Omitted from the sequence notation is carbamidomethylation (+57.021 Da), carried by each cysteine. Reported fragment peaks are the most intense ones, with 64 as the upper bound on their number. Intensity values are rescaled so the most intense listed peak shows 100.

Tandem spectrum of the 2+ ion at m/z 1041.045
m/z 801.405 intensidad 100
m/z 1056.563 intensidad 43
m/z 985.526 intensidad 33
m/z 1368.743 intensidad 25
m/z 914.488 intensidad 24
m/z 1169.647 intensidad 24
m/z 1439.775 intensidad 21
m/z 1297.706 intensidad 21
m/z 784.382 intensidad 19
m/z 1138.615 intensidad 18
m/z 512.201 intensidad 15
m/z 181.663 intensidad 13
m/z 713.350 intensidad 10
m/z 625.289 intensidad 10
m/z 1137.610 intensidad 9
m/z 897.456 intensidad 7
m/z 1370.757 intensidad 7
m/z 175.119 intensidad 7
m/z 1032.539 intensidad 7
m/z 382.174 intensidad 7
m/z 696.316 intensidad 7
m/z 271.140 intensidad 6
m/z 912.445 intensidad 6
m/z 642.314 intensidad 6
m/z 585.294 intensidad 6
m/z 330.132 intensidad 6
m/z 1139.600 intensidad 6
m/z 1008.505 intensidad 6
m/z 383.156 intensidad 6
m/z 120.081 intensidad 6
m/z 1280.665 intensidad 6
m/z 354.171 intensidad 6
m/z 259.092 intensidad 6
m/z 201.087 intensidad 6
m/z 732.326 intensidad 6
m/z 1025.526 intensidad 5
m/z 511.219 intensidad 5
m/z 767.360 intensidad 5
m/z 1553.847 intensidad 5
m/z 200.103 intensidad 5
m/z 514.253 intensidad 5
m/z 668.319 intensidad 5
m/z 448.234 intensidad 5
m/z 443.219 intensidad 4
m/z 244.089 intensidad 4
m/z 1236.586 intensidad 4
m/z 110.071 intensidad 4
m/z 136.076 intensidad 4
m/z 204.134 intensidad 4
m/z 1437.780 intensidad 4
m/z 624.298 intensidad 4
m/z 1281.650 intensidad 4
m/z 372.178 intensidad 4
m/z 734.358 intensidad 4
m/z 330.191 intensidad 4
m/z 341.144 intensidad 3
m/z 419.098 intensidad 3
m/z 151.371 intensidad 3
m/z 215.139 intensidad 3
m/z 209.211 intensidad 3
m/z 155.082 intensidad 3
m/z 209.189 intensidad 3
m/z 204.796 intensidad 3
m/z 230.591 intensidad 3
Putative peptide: QAAEELAAQLAALPQQCLR
Match confidence: confident, 99%
Mods: only the fixed ones; Formula: C88H149N27O29S; Calculated mass: 2080.0735 Da; Bonds covered: 12 of 18; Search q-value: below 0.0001; Taxon: Mycobacterium tuberculosis
Peak identities:
y1 175.119
b2 200.103
int AE 201.087
int EE 259.092
b3 271.140
int AEE 330.132
int EEL 372.178
b4-H2O 382.174
b4-NH3 383.156
y3 448.234
b5-H2O 511.219
b5-NH3 512.201
b6-H2O 624.298
b6-NH3 625.289
b6 642.314
b7-NH3 696.316
b7 713.350
b8-NH3 767.360
b8 784.382
y6 801.405
y7-NH3 897.456
b9 912.445
y7 914.488
y8 985.526
b10-NH3 1008.505
b10 1025.526
precursor-NH3^2 1032.539
y9 1056.563
y10 1169.647
y11 1297.706
y12 1368.743
y13 1439.775

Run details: Taxon: Mycobacterium tuberculosis H37Rv. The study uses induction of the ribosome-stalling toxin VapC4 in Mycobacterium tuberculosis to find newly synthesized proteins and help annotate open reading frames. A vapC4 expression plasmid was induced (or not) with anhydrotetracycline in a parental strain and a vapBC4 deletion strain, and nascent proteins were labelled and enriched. Peptides were produced with trypsin as the protease. The instrument in this experiment was Orbitrap Eclipse.